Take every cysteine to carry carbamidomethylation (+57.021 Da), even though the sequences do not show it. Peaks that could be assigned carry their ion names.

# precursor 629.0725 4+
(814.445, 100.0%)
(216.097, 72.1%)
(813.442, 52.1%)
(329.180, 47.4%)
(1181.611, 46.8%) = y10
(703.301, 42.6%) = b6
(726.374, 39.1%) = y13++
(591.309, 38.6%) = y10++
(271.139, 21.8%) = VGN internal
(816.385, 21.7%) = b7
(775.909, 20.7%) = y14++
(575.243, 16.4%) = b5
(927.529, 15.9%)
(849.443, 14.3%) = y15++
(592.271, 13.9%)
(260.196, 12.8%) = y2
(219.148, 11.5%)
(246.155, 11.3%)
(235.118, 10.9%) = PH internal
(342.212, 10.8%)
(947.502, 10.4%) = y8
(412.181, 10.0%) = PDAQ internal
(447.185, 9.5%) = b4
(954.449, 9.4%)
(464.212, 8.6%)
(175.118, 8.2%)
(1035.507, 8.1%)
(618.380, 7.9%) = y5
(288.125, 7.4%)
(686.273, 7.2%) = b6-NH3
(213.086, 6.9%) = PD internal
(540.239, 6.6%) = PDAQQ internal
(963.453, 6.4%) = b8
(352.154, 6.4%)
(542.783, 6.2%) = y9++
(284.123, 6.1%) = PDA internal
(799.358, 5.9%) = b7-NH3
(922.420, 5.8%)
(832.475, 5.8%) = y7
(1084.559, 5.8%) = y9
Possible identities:
1) YPDAQQLFVGNVPHDVDKTELK | confident
Modified residues: none; Elemental formula: C113H173N29O36; Calculated monoisotopic mass: 2512.2598 Da; Intensity explained: 49%; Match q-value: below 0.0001; Protein's organism: Sparus aurata; Neutral mass: 2512.261 Da

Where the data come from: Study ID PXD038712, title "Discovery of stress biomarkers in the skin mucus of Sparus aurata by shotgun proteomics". Sample: Sparus aurata. Sample details: material: skin mucus; treatment: hypoxia. The enzyme used for digestion was trypsin. Which instrument? Q Exactive.